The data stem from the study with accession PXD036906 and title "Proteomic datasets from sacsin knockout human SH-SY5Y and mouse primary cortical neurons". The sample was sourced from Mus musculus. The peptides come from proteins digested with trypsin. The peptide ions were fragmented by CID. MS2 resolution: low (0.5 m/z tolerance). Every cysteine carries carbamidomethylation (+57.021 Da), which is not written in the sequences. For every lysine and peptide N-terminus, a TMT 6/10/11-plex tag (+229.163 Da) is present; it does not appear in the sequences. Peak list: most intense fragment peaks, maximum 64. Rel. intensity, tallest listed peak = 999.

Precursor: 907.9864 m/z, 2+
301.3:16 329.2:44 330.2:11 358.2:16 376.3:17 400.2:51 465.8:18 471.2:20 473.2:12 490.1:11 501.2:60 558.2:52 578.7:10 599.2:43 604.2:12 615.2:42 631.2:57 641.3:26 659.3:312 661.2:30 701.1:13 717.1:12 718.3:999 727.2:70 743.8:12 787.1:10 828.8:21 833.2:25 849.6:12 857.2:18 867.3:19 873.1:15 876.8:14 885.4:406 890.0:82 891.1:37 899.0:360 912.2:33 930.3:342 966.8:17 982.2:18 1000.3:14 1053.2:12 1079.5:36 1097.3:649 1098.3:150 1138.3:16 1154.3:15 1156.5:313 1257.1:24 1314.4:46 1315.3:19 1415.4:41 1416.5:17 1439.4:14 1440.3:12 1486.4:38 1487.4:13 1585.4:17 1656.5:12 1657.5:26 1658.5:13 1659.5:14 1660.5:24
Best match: VATGTPEPN(deam)GGGGNK
P(correct): 0.99
Error: +0.4 ppm
Intensity explained: 84%
Cleavages seen: 9 of 14
Protein's organism: Mus musculus
Residues whose order the peaks leave open: P6-E7, G11-K15
Fragment assignments:
y6 718.3
b9 1097.3
b7 885.4
parent-H2O++ 899.0
y8 930.3
y10 1156.5
b5 659.3
b9 M+1 1098.3
b3 501.2
a5 631.2
b4 558.2
b2 400.2
y12 1314.4
b1 329.2
y13 1415.4
y14 1486.4
b9-H2O 1079.5
y8-H2O 912.2
y5 661.2
b5-H2O 641.3
y7 833.2
y12 M+1 1315.3
y13 M+1 1416.5
y14 M+1 1487.4